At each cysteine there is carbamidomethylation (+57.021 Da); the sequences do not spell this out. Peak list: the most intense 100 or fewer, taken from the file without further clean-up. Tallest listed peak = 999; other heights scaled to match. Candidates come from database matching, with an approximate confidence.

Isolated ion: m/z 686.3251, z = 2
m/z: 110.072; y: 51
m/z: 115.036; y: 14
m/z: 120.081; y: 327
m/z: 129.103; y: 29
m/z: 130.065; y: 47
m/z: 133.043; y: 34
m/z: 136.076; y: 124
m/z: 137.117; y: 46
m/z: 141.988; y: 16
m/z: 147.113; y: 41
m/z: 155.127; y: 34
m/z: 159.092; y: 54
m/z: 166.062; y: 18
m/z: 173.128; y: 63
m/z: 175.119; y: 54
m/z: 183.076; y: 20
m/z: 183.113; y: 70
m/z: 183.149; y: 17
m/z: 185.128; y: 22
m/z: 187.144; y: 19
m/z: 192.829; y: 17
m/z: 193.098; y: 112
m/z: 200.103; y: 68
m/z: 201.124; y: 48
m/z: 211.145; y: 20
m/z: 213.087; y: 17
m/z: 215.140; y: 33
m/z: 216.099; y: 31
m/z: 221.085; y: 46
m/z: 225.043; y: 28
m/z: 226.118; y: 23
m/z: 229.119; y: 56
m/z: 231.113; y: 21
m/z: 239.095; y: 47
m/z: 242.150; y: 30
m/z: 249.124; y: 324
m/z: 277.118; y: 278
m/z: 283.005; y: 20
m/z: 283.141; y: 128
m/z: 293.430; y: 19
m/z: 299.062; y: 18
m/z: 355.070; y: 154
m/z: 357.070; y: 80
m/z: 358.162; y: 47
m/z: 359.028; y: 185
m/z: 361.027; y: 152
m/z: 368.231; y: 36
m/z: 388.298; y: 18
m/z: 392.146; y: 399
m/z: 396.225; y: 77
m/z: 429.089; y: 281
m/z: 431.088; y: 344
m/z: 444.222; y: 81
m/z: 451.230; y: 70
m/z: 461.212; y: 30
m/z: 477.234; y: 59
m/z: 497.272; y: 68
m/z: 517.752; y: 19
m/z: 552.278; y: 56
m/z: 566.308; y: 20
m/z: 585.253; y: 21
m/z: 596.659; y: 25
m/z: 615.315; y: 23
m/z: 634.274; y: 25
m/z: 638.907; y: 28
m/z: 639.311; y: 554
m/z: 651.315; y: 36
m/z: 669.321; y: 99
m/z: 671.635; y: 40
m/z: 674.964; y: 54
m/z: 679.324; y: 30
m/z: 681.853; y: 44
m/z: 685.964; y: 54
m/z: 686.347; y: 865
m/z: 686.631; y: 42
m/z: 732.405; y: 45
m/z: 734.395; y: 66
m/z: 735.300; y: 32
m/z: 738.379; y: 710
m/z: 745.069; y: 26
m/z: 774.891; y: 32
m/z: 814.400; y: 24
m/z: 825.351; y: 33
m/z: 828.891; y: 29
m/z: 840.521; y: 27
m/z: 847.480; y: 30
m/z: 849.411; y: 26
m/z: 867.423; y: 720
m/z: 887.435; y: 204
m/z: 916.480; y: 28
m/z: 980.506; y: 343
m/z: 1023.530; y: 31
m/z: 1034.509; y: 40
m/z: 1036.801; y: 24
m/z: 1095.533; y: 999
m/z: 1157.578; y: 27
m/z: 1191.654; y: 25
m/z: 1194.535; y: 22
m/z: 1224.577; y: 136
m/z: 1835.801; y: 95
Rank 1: FEDLEVSTFER
ID confidence: near certain
Mods: none
Theoretical neutral mass: 1370.6354 Da
Error: +0.2 ppm
Matched intensity: 50%
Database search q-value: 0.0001
From protein: 3-ketodihydrosphingosine reductase (KDSR, Q06136)
Position in protein: 130-140
Observed mass: 1370.636 Da
Order not fixed by the main ion series: F9-E10
Interpreted peaks: Imm-F at 120.081, y1+ at 175.119, int DL-CO at 201.124, int DL at 229.119, a2+ at 249.124, b2+ at 277.118, int EDL at 358.162, b3+ at 392.146, y3+ at 451.230, y4+ at 552.278, b5+ at 634.274, y5+ at 639.311, y6+ at 738.379, y7-H2O+ at 849.411, y7+ at 867.423, y8+ at 980.506, y9+ at 1095.533, y10+ at 1224.577

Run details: The biological material was derived from Homo sapiens. The enzyme used for digestion was trypsin. The instrument in this experiment was Orbitrap Fusion Lumos. Fragment peaks have been charge-reduced to 1+ wherever their charge could be determined.